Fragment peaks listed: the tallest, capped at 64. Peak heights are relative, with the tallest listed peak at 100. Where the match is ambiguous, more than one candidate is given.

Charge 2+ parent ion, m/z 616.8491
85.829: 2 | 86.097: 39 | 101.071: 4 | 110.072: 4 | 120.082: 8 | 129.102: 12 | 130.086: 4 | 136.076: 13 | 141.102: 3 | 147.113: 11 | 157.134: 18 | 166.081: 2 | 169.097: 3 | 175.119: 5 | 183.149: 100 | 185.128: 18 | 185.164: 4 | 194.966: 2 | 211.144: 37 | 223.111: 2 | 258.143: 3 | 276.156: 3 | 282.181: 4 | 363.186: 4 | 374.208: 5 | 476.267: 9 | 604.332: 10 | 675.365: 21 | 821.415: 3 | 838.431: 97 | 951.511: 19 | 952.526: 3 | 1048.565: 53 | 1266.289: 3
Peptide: IAPIYAQLSEK
Confidence: high, 99%
Lower-ranked matches: none
Elemental formula: C57H93N13O17
Theoretical neutral mass: 1231.6812 Da
Share of listed intensity explained: 93%
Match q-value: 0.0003
Source protein: Thioredoxin domain-containing protein (BJF96_g6890, A0A2J8CVA9)
Protein positions: 50-60
Taxon: Verticillium dahliae
Specificity: one end was not made by the enzyme
Stretches of unproven order: I1-A2
Marked peaks: {"86.097": "immonium L/I", "101.071": "immonium Q", "129.102": "y1-H2O", "130.086": "y1-NH3", "136.076": "immonium Y", "141.102": "AP-CO internal", "147.113": "y1", "157.134": "a2", "169.097": "AP internal", "183.149": "PI-CO internal", "185.128": "b2", "211.144": "PI internal", "258.143": "y2-H2O", "276.156": "y2", "282.181": "b3", "363.186": "y3", "374.208": "PIY internal", "476.267": "y4", "604.332": "y5", "675.365": "y6", "838.431": "y7", "951.511": "y8", "1048.565": "y9"}

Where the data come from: In terms of species, the sample is from Verticillium dahliae JR2. Recorded for this sample: strain: JR2; material: mycelium; medium: simulated xylem medium; time: 2 days; extract: GFP pull-down eluate. Proteolysis: trypsin. Note that the instrument was Q Exactive HF. Multiply charged fragments may be listed at their singly charged m/z, since the data were charge-deconvoluted.